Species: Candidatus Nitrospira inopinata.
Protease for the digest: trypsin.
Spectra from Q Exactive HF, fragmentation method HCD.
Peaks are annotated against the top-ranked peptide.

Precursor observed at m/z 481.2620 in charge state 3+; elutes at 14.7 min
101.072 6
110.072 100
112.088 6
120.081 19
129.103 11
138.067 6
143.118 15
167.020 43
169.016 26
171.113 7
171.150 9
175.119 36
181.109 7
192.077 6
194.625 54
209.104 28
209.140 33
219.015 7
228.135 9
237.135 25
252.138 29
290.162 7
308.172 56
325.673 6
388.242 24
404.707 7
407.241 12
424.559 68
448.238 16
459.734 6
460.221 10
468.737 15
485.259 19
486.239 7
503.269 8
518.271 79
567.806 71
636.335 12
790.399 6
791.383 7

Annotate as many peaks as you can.
- 101.072: Imm-Q
- 110.072: Imm-H
- 112.088: Imm-R-NH3
- 120.081: Imm-F
- 143.118: a2
- 171.113: b2
- 175.119: y1
- 181.109: int AH-CO
- 194.625: y3++
- 209.104: int AH
- 209.140: int HV-CO
- 228.135: int VQ
- 237.135: int HV
- 252.138: y4++
- 290.162: b3-H2O
- 308.172: b3
- 325.673: y5++
- 388.242: y3
- 404.707: y7++
- 407.241: b4
- 424.559: y11+++
- 448.238: y12+++
- 459.734: y8-H2O++
- 460.221: y8-NH3++
- 468.737: y8++
- 485.259: y4-H2O
- 486.239: y4-NH3
- 503.269: y4
- 518.271: y9++
- 567.806: y10++
- 636.335: y11++
- 790.399: y7-H2O
- 791.383: y7-NH3

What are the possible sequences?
{"VAHVVQSAFN(deam)GRR": "99%"}